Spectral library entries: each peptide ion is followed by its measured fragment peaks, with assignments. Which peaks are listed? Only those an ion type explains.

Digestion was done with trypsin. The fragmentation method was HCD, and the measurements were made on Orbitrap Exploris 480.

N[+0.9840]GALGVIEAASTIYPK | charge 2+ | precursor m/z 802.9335
129.102, 440 <y1-H2O> / 130.086, 179 <y1-NH3>
136.076, 368 <imm(Y)> / 147.113, 263 <y1>
173.056, 359 <b2> / 216.098, 235 <a3>
244.093, 1000 <b3> / 244.166, 581 <y2>
329.182, 214 <a4> / 357.177, 196 <b4>
386.204, 347 <a5> / 407.229, 484 <y3>
414.199, 514 <b5> / 485.273, 302 <a6>
513.267, 344 <b6> / 708.396, 180 <y6>
779.431, 194 <y7> / 850.466, 349 <y8>
979.509, 567 <y9> / 1092.594, 862 <y10>
1191.660, 189 <y11> / 1248.684, 543 <y12>
ID confidence: 0.98

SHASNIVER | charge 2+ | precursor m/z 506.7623
110.071, 211 <imm(H)> / 175.119, 276 <y1>
197.103, 168 <a2> / 207.088, 44 <b2-H2O>
209.104, 70 <int. HA> / 225.098, 751 <b2>
278.125, 44 <b3-H2O> / 296.135, 152 <b3>
386.200, 46 <y3-NH3> / 403.231, 36 <y3>
454.240, 33 <y8-H2O++> / 463.246, 174 <y8++>
516.313, 38 <y4> / 630.357, 74 <y5>
717.388, 410 <y6> / 770.413, 50 <y7-H2O>
771.405, 31 <y7-NH3> / 788.425, 1000 <y7>
ID confidence: 0.99

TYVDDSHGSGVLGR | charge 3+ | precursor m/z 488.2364
110.071, 865 <imm(H)> / 136.076, 573 <imm(Y)>
175.119, 448 <y1> / 232.141, 293 <y2>
237.124, 1000 <a2> / 265.119, 152 <b2>
391.717, 231 <y8++> / 550.260, 267 <y11++>
588.346, 138 <y6> / 599.794, 344 <y12++>
645.367, 678 <y7> / 782.427, 127 <y8>
ID confidence: 0.99

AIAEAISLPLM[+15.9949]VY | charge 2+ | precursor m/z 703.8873
136.076, 598 <imm(Y)> / 157.134, 582 <a2>
182.081, 260 <y1> / 185.129, 551 <b2>
256.166, 253 <b3> / 272.125, 396 <int. AEA>
281.150, 194 <y2> / 358.180, 1000 <int. PLM[+15.9949]>
385.208, 322 <b4> / 428.185, 161 <y3>
456.246, 261 <b5> / 457.249, 454 <int. PLM[+15.9949]V>
574.327, 198 <y5-CH4SO> / 656.362, 135 <b7>
751.434, 180 <b8-H2O>
ID confidence: 0.99